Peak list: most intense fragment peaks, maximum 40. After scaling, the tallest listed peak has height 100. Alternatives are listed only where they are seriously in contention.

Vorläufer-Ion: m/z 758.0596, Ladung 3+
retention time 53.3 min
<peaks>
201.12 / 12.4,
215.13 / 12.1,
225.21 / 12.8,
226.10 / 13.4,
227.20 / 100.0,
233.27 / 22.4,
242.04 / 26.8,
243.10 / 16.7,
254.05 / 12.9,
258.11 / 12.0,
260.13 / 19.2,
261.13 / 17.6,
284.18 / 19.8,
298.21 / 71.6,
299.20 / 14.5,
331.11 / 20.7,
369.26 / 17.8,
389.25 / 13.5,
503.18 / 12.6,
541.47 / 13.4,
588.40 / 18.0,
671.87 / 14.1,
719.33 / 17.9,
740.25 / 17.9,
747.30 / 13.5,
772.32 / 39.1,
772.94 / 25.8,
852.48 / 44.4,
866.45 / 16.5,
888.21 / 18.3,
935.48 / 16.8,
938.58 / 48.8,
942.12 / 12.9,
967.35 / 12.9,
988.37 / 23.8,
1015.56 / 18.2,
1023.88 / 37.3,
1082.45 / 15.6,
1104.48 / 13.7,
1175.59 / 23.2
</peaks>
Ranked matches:
1) ILAVTAC[Carbamidomethyl]PTGIAHTFMAADALK (fairly confident)
Mass error: -8.2 ppm; Matched intensity: 60%; Backbone bonds with an ion: 13 of 21; Species: Bacillus subtilis; Stretches of unproven order: P8-I11, M16-D19, L21-K22
Interpreted peaks: 260.13 -> y2, 331.11 -> y3, 719.33 -> y7, 866.45 -> y8, 967.35 -> y9, 1104.48 -> y10, 1175.59 -> y11, 772.32 -> y15^2, 852.48 -> y16^2, 888.21 -> y17^2, 938.58 -> y18^2, 988.37 -> y19^2, 1023.88 -> y20^2, 227.20 -> b2, 298.21 -> b3, 369.26 -> a4, 588.40 -> y6 or y11^2

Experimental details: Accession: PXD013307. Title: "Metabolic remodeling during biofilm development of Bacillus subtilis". Species sampled: Bacillus subtilis subsp. subtilis NCIB 3610 = ATCC 6051 = DSM 10. Digestion was done with trypsin. Fragmentation type: HCD. The fragment scans are low resolution (about ±0.5 m/z).